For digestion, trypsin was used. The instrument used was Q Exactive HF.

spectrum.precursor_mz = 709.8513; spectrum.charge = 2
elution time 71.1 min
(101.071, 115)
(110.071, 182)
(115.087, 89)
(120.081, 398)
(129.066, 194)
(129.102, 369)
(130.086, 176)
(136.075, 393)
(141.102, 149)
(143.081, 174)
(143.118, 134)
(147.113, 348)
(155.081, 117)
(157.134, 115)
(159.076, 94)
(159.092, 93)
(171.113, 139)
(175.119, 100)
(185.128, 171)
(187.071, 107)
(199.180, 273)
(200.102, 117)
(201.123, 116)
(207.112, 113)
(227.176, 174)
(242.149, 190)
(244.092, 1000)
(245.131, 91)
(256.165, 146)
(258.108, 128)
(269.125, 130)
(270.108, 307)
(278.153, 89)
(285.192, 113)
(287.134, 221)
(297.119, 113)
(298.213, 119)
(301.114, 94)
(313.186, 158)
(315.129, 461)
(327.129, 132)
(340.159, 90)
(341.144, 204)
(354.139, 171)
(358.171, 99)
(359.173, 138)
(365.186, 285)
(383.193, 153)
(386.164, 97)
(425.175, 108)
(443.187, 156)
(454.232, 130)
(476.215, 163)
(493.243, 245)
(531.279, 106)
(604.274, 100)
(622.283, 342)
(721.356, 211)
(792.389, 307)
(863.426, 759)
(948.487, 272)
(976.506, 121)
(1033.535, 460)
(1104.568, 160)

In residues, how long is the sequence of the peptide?
It has 15 residues.

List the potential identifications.
1) AGDAAGIAAVEQSMK	99%

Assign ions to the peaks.
101.071  a2
115.087  AA-CO internal
129.066  b2
129.102  y1-H2O
130.086  y1-NH3
143.081  AA internal
143.118  GI-CO internal
147.113  y1
157.134  IA-CO internal
159.076  DA-CO internal
171.113  GI internal
185.128  IA internal
187.071  DA internal
200.102  AAG internal
242.149  AGI internal
244.092  b3
256.165  IAA internal
258.108  EQ internal
278.153  y2
287.134  a4
297.119  b4-H2O
313.186  AAGI internal
315.129  b4
358.171  a5
365.186  y3
386.164  b5
425.175  b6-H2O
443.187  b6
476.215  y4-NH3
493.243  y4
604.274  y5-H2O
622.283  y5
721.356  y6
792.389  y7
863.426  y8
976.506  y9
1033.535  y10
1104.568  y11

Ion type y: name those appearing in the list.
y1, y2, y3, y4, y5, y6, y7, y8, y9, y10 and y11.

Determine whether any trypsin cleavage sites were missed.
No.